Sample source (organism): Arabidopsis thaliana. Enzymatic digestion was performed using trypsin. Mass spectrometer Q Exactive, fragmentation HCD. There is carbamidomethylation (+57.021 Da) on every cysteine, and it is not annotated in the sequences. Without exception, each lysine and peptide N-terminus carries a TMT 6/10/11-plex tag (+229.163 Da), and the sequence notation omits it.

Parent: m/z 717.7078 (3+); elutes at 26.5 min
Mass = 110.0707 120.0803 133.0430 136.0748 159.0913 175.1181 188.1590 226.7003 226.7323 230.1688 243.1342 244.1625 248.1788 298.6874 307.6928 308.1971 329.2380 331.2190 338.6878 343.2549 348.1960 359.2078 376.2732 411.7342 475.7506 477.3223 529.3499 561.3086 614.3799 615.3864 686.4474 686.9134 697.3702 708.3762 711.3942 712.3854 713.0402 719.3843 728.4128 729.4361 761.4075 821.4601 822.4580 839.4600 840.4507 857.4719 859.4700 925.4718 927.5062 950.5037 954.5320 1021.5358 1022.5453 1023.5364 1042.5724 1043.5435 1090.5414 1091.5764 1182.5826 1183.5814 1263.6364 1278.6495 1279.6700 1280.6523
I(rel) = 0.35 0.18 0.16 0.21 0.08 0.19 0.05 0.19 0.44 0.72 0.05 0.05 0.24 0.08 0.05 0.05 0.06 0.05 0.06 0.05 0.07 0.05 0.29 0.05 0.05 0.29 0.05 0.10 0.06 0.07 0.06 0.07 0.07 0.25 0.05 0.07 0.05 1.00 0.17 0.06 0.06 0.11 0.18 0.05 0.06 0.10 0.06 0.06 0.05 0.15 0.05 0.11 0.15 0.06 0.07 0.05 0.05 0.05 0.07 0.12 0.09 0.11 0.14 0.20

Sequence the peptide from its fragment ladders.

The neutral mass is 2150.102 Da for the 3+ precursor at m/z 717.7078.

The y ladder begins at 19.018 (water plus a proton) and is read from the C-terminus:
y1 376.2732: +357.2554 = K(+229.16)
y2 477.3223: +101.0491 = T
y3 614.3799: +137.0576 = H
y4 728.4128: +114.0329 = N
y5 857.4719: +129.0591 = E
Going from the last y ion to the whole peptide (MH+): 1293.64 = an open gap

The b ions, taken from the N-terminus, build up from a proton (1.007):
b1 359.2078: +358.2005 = E with the terminal +229.16
b3 561.3086: +202.1008 = tentatively T + T
b4 708.3762: +147.0676 = F
b5 821.4601: +113.0839 = L/I
b6 950.5037: +129.0436 = E
b7 1021.5358: +71.0321 = A

From b 1021.5358, y 857.4719 and the neutral mass: 273.11 = a gap that may be C(+57.02) + L/I, or S + W (this step gives no order)

Sequence with mass gaps: E[202.1008 Da]FLEA[273.11 Da]ENHTK. L is written for L/I.

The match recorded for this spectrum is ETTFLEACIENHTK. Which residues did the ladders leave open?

The gap of 202.1008 is TT, calculated 202.095.
The gap of 273.11 is C(cam)I, calculated 273.115.
Its calculated mass is 2150.108 Da, and the precursor gives 2150.102.

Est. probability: 99%
Peaks accounted for: 376.2732 y1 | 477.3223 y2 | 614.3799 y3 | 307.6928 y3^2+ | 728.4128 y4 | 857.4719 y5 | 359.2078 b1 | 561.3086 b3 | 708.3762 b4 | 821.4601 b5 | 950.5037 b6 | 1021.5358 b7 | 298.6874 y3-H2O^2+ | 711.3942 y4-NH3 | 839.4600 y5-H2O | 840.4507 y5-NH3 | 1183.5814 y8-H2O | 331.2190 a1 | 243.1342 LE internal | 110.0707 immonium H | 120.0803 immonium F | 133.0430 immonium C(cam) | 230.1688 whole tag